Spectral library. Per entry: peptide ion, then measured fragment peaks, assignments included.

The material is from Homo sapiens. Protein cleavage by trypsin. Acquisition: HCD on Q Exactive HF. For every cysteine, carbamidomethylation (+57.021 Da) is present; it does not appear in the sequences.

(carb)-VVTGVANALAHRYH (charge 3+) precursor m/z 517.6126
<peaks>
120.082,16
129.103,30
134.994,21
143.082,100 (b1)
156.077,36 (y1)
160.044,20
171.150,24
173.093,14
175.025,13
175.119,13
176.021,16
178.054,41
183.150,26
193.036,13
210.026,27
211.145,23
240.135,14 (VTG-H2O internal)
242.151,42 (b2)
254.115,18
258.146,29 (VTG internal)
284.173,22
475.243,24 (y3)
475.798,51
510.342,14
526.773,28 (y9^2)
576.306,13 (y10^2)
592.268,16
604.819,39 (y11^2)
609.411,17
612.300,36 (y4)
655.343,72 (y12^2)
683.339,56 (y5)
704.877,29 (y13^2)
740.453,31
796.422,42 (y6)
853.538,13
867.460,27 (y7)
950.588,43
981.502,29 (y8)
1052.544,25 (y9)
</peaks>
ID confidence: fairly high, 85%